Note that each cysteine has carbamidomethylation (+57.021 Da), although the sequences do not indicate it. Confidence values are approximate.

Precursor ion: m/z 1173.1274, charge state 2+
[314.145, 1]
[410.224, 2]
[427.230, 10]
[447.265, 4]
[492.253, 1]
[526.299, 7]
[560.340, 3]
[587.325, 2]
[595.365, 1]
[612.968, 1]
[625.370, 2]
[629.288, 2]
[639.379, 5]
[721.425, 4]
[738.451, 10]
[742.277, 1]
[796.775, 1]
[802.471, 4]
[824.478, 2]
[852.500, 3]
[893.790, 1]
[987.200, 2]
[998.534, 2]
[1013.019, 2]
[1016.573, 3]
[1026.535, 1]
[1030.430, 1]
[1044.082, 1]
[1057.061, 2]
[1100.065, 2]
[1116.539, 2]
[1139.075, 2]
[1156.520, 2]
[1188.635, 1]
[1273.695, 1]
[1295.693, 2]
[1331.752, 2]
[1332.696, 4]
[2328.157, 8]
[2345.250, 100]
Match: NQALVLVNYGNATGQEILNVSK - probable, 90%
Modified residues: none
Chemical formula: C102H169N29O34
Precursor error: +0.7 ppm
Bond coverage: 10 of 21
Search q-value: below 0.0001
Taxon: Flavobacterium johnsoniae
Measured neutral mass: 2344.240 Da
Residues whose order the peaks leave open: N1-A3, Y9-G10, N11-Q15, E16-I17, N19-K22
Ion assignments: 314.145 b3, 427.230 b4, 447.265 y4, 526.299 b5, 560.340 y5, 639.379 b6, 721.425 b7-NH3, 738.451 b7, 802.471 y7, 852.500 b8, 998.534 b9-NH3, 1016.573 y19++, 1273.695 y12, 2345.250 precursor

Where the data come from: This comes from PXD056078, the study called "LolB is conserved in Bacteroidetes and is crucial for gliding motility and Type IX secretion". This one is from Flavobacterium johnsoniae. Enzyme used for proteolysis: trypsin. Measurements were performed with timsTOF Pro as the instrument.